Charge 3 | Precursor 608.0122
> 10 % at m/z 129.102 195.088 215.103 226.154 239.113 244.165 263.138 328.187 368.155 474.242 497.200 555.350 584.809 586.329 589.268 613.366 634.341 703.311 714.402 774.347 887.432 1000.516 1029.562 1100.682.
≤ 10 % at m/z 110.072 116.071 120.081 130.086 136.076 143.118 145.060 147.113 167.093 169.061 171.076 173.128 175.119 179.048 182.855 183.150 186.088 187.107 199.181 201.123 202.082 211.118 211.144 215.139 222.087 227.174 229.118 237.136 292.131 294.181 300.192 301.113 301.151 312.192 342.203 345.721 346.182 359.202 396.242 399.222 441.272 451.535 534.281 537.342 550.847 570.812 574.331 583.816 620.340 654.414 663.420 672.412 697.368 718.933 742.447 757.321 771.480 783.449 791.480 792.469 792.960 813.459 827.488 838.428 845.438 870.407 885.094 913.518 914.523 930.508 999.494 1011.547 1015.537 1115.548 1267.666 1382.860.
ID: THEEPKPLVHVPLTPK
Match probability: 99%
Elemental formula: C84H136N22O23; Mass error: -0.1 ppm; Backbone bonds with an ion: 10 of 15; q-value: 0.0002; From protein: Phosphoribosylformylglycinamidine synthase (ADE6, P38972); Precursor neutral mass: 1821.015 Da; Residues the ladder does not order: P5-K6, P7-V9, P12-T14
Peak annotations:
mz,ion
110.072,imm(H)
129.102,y1-H2O
130.086,y1-NH3
147.113,y1
211.118,a2
226.154,y2-H2O
239.113,b2
244.165,y2
294.181,int(PLT-H2O)
312.192,int(PLT)
328.187,y3-NH3
368.155,b3
396.242,y7++
441.272,y4-NH3
497.200,b4
537.342,y5-H2O
550.847,y10++
555.350,y5
574.331,y15+++
584.809,b10++
634.341,b11++
654.414,y6
663.420,y12++
718.933,y13-H2O++
783.449,y14-H2O++
791.480,y7
792.469,y14++
1100.682,y10
1267.666,b11

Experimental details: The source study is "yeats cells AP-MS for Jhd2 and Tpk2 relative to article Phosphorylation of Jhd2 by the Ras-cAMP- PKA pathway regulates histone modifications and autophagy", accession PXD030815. The sample was sourced from Saccharomyces cerevisiae. The peptides come from proteins digested with trypsin. Mass spectrometer Q Exactive HF, fragmentation HCD.